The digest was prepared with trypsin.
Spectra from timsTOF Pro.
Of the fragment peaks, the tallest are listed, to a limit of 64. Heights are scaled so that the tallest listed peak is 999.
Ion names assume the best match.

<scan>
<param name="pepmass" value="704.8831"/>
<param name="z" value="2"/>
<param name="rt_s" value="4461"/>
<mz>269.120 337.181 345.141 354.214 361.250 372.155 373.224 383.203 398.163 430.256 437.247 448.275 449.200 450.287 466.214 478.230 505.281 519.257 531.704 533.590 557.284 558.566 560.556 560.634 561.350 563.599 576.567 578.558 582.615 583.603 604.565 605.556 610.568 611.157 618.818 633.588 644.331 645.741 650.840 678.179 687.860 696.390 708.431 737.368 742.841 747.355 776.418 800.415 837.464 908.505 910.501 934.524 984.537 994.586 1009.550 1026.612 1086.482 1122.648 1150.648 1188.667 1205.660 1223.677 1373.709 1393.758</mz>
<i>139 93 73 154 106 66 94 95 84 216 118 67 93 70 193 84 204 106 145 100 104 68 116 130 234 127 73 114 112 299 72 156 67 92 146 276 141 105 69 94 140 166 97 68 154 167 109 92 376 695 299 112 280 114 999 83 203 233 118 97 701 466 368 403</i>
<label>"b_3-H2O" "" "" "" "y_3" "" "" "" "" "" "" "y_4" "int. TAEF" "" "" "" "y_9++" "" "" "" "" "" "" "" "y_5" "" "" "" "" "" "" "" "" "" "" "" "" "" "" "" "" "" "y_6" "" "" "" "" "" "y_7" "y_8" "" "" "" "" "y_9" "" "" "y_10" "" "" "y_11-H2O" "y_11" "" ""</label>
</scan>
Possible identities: {"GQTITAEFLSTLK": "99%"}
Molecular formula: C63H105N15O21 | Share of listed intensity explained: 39% | Bond coverage: 9 of 12